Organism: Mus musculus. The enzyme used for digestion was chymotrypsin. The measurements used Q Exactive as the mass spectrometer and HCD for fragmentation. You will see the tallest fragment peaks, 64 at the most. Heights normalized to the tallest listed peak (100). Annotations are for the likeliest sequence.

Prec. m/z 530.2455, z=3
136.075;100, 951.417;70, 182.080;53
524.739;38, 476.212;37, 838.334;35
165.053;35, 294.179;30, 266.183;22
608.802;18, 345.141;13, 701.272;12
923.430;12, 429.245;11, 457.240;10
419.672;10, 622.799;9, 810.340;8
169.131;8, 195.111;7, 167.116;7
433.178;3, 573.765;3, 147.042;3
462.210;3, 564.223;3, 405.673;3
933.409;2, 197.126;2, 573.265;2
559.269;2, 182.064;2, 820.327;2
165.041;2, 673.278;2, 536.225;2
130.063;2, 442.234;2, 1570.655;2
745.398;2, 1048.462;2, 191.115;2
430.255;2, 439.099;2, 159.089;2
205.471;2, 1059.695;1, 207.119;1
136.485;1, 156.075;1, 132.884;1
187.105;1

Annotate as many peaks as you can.
- y1 +Y, 182.08
- y2 +Y, 345.14
- b4, 433.18
- b5 +M, 564.22
- b6 +H, 701.27
- b7 +H, 838.33
- b7^2+, 419.67
- b8 +L, 951.42
- b8^2+, 476.21
- b9 +P, 1048.46
- b9^2+, 524.74
- b10^2+ +P, 573.27
- b11^2+ +V, 622.80
- b7-18, 820.33
- b8-18, 933.41
- a5, 536.23
- a6, 673.28
- a7, 810.34
- internal PP-28, 167.12
- internal PV-28, 169.13
- internal PP, 195.11
- internal PV, 197.13
- internal PPV, 294.18
- internal PPVY, 457.24
- immonium Y, 136.08
- b10^2+ M+1, 573.77

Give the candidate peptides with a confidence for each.
1) (-17.03)-QSPHMHHLPPVYY (prob. 99%)

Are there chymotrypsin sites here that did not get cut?
1 skipped, after Y12.

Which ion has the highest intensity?
m/z 136.075 = immonium Y; the immonium ion of tyrosine.

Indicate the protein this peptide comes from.
ADAMTS-like protein 2 (Adamtsl2, Q7TSK7), residues 332 to 344.

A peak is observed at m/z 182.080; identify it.
m/z 182.080 is due to y1, that is, the last residue (Y), charge 1+.